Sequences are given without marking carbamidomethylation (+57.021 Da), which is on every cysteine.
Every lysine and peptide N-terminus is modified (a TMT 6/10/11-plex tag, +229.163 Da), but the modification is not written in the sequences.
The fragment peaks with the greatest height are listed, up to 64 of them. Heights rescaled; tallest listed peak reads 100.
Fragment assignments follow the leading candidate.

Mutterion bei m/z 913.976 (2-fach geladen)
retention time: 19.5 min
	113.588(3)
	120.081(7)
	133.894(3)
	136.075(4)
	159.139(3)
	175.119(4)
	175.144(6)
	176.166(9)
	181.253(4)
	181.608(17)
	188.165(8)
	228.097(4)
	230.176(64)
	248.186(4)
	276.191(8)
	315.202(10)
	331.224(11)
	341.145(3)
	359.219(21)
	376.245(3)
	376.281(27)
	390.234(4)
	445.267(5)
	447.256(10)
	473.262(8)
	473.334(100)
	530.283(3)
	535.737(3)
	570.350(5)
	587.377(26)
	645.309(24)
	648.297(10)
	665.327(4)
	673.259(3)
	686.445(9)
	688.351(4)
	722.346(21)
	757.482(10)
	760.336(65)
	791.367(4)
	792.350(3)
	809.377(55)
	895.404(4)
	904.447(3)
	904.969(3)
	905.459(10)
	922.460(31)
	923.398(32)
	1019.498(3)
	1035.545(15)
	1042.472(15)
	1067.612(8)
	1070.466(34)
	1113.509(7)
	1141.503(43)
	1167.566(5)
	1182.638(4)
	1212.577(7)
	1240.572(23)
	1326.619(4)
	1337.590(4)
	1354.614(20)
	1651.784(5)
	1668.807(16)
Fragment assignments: 376.281 [y1 +K] | 473.334 [y2 +P] | 587.377 [y3 +N] | 686.445 [y4 +V] | 757.482 [y5 +A] | 1067.612 [y7 +YF] | 1182.638 [y8 +D] | 359.219 [b1 +E] | 473.262 [b2 +N] | 530.283 [b3 +G] | 645.309 [b4 +D] | 760.336 [b5 +D] | 923.398 [b6 +Y] | 1070.466 [b7 +F] | 1141.503 [b8 +A] | 1240.572 [b9 +V] | 1354.614 [b10 +N] | 570.350 [y3-NH3] | 1337.590 [b10-NH3] | 331.224 [a1] | 445.267 [a2] | 895.404 [a6] | 1042.472 [a7] | 1113.509 [a8] | 1212.577 [a9] | 1326.619 [a10] | 904.969 [parent-H2O++] | 905.459 [parent-NH3++] | 120.081 [Imm-F] | 136.075 [Imm-Y]
Possible sequences:
#1 ENGDDYFAVNPK (0.99)
Modifications: only the fixed ones
Monoisotopic mass: 1825.9252 Da
Share of listed intensity explained: 60%
Species: Escherichia coli
Measured neutral mass: 1825.937 Da
Cleavage: one end was not made by the enzyme

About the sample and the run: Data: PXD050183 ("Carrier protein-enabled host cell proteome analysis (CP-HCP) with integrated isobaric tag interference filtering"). Sample species: Escherichia coli. The study tests how a high-abundance recombinant protein (BSA) interferes with quantification of E. coli host cell proteins in TMT-multiplexed carrier-proteome experiments. It compares MS2 and MS3 (SPS with real-time search) acquisition methods and introduces an interference detection channel to flag co-isolation and co-fragmentation. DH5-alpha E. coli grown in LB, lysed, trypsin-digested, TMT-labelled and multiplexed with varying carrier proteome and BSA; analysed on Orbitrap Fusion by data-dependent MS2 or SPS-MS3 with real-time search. Sample details: strain: DH5-alpha; material: cell lysate digest; medium: LB broth. Digestion of the proteins employed trypsin. Recorded with HCD fragmentation (instrument: Orbitrap Fusion).